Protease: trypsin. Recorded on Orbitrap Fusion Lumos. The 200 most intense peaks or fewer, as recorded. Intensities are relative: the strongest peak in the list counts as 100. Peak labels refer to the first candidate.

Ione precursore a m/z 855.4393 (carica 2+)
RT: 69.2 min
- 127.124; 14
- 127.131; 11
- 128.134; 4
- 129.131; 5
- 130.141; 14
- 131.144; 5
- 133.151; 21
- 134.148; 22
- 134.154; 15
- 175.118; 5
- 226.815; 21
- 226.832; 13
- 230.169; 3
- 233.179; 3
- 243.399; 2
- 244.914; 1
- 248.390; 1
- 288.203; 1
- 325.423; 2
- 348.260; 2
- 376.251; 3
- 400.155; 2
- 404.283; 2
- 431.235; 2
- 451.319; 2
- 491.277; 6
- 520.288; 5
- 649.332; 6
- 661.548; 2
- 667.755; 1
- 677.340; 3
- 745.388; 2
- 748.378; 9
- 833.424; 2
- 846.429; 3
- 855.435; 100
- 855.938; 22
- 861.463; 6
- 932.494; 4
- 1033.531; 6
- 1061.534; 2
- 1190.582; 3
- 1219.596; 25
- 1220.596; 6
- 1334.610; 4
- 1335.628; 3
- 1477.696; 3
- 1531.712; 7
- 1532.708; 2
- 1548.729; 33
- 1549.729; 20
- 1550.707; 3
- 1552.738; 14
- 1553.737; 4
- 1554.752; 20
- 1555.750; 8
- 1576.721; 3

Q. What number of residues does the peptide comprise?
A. 13 residues in total.

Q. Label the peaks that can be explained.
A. 175.118 y1 +R | 288.203 y2 +L | 520.288 y4 +MT | 649.332 y5 +E | 1033.531 y9 | 1219.596 y11 +GE | 1334.610 y12 +D | 376.251 b1 +(+304.21)-A | 491.277 b2 +D | 677.340 b4 +GE | 748.378 b5 +A | 861.463 b6 +L | 932.494 b7 +A | 1061.534 b8 +E | 1190.582 b9 +E | 348.260 a1 | 846.429 parent-H2O 2+ | 855.435 parent 2+ | 127.124 reporter ion | 127.131 reporter ion | 128.134 reporter ion | 129.131 reporter ion | 130.141 reporter ion | 131.144 reporter ion | 133.151 reporter ion | 134.148 reporter ion | 134.154 reporter ion | 855.938 parent 2+ iso1 | 1220.596 y11 iso1

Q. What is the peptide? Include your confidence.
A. {"(+304.21)-ADGEALAEEMTLR": "99%"}

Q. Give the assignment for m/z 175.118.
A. m/z 175.118 represents y1, namely the last residue (R), charge 1+.

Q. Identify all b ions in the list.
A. b1, b2, b4, b5, b6, b7, b8 and b9.

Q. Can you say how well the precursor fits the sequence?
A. Calculation gives m/z 855.4386, hence an error of +0.8 ppm.

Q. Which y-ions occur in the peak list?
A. y1, y2, y4, y5, y9, y11 and y12.